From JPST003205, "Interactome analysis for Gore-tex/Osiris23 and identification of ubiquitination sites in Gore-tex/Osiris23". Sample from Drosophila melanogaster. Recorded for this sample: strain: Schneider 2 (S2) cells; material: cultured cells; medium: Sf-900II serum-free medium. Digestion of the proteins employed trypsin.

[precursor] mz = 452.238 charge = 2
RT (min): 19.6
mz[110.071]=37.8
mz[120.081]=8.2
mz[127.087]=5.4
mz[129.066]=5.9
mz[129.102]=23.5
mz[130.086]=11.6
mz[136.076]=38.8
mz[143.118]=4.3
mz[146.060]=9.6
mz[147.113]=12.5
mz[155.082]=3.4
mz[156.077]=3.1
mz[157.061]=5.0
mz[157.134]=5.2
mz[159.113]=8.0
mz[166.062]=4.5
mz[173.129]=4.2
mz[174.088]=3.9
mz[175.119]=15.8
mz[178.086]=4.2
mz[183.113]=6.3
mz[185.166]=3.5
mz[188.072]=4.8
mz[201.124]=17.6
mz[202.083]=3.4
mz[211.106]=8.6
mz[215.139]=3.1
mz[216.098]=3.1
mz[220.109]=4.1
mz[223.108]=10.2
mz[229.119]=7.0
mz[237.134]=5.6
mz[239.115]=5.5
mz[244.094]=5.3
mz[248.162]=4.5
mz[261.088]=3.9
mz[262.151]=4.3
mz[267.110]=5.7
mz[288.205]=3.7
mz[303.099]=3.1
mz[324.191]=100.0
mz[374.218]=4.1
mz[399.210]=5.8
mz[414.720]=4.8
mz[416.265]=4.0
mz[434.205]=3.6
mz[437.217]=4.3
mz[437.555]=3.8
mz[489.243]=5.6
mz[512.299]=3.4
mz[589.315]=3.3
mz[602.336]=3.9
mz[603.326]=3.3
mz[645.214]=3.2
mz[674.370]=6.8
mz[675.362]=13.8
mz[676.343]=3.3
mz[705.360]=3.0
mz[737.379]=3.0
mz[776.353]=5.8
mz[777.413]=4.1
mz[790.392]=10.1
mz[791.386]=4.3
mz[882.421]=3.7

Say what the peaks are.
{"immonium H": 110.071, "immonium Y": 136.076, "y1": 175.119, "a2": 201.124, "b2-H2O": 211.106, "b2": 229.119, "y2": 262.151, "y3": 399.210, "y4": 512.299, "y5": 675.362, "y6": 790.392}

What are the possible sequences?
* IDYIHSR (prob. 99%)